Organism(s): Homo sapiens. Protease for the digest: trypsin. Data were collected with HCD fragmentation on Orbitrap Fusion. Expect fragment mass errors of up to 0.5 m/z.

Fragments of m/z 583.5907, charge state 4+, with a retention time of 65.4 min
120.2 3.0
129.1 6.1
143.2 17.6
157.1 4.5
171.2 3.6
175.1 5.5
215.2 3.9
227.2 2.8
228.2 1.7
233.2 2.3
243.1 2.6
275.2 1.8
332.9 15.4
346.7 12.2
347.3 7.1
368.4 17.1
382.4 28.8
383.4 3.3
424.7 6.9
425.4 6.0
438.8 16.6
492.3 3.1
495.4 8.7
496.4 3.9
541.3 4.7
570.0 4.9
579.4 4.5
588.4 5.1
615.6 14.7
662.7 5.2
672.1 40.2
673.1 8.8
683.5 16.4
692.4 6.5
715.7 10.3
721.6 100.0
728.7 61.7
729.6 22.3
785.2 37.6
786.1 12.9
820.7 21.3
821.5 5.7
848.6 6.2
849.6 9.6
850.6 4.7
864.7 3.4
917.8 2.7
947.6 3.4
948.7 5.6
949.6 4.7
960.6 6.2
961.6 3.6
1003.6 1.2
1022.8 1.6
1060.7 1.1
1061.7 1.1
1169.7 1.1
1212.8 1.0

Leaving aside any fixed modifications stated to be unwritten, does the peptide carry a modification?
Modifications to report: none.

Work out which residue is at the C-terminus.
R, that is, arginine.

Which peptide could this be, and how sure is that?
1. GLNGRGHALLILRPEELGFLR, 99%

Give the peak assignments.
120.2 -> imm. F; 143.2 -> a2; 157.1 -> y1-H2O; 171.2 -> b2; 175.1 -> y1; 346.7 -> b7++; 382.4 -> b8++; 438.8 -> b9++; 492.3 -> y4; 495.4 -> b10++; 579.4 -> precursor-H2O++++; 588.4 -> y5-NH3; 615.6 -> y10++; 672.1 -> y11++; 683.5 -> y18+++; 692.4 -> b7; 721.6 -> y19+++; 728.7 -> y12++; 785.2 -> y13++; 820.7 -> y14++; 848.6 -> a9; 917.8 -> y16++; 960.6 -> y8; 961.6 -> y8 isotope

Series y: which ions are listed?
y1, y4, y8, y10, y11, y12, y13, y14, y16, y18 and y19.

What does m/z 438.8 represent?
That's b9++ at m/z 438.8, in other words the first 9 residues (GLNGRGHAL), charge 2+.

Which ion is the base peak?
What appears at m/z 721.6 is y19+++, namely the last 19 residues (NGRGHALLILRPEELGFLR), charge 3+.